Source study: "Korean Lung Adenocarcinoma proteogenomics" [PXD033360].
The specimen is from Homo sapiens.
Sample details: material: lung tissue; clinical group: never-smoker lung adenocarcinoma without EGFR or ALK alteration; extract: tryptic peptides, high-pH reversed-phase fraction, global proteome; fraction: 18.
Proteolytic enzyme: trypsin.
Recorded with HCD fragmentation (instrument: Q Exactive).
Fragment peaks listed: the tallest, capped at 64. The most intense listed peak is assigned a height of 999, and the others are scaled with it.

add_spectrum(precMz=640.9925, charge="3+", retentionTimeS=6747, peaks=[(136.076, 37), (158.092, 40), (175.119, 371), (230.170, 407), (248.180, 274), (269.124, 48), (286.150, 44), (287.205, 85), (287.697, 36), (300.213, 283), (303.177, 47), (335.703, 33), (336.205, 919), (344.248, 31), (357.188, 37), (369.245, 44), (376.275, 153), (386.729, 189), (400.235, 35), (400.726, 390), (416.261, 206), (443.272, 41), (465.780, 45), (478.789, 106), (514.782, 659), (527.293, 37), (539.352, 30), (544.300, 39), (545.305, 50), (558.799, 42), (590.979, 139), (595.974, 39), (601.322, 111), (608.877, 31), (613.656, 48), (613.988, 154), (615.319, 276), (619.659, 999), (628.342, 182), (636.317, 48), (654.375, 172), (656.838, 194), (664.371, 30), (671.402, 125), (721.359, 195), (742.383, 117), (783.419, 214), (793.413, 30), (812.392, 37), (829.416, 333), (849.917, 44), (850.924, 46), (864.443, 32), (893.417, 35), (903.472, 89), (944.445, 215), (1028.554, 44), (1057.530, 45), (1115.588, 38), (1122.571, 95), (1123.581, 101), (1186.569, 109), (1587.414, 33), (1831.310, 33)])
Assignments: 175.119 is y1 +R | 303.177 is y2 +Q | 416.261 is y3 +L | 545.305 is y4 +E | 893.417 is y7 +SNM[+15.9949] | 671.402 is b4 | 336.205 is b4^2 | 400.726 is b5^2 +E | 1028.554 is b7 +LD | 514.782 is b7^2 | 1115.588 is b8 +S | 615.319 is b9^2 +N | 158.092 is y1-17 | 286.150 is y2-17 | 527.293 is y4-18 | 628.342 is y5-64 | 742.383 is y6-64 | 829.416 is y7-64 | 944.445 is y8-64 | 1057.530 is y9-64 | 1186.569 is y10-64 | 539.352 is b3-17 | 654.375 is b4-17 | 783.419 is b5-17 | 619.659 is parent-64^3 | 230.170 is cleaved tag
Best candidate: [+229.1629]-RIGDELDSNM[+15.9949]ELQR - 99%
Elemental formula: C75[13C]4H134N23[15N]O29S; Calculated monoisotopic mass: 1919.9574 Da; Mass error: -0.9 ppm; Source protein: Apoptosis regulator BAX (BAX, Q07812); Protein positions: 65-78; Protein's organism: Homo sapiens; Observed mass: 1919.956 Da; Residues the ladder does not order: R1-D4, L6-D7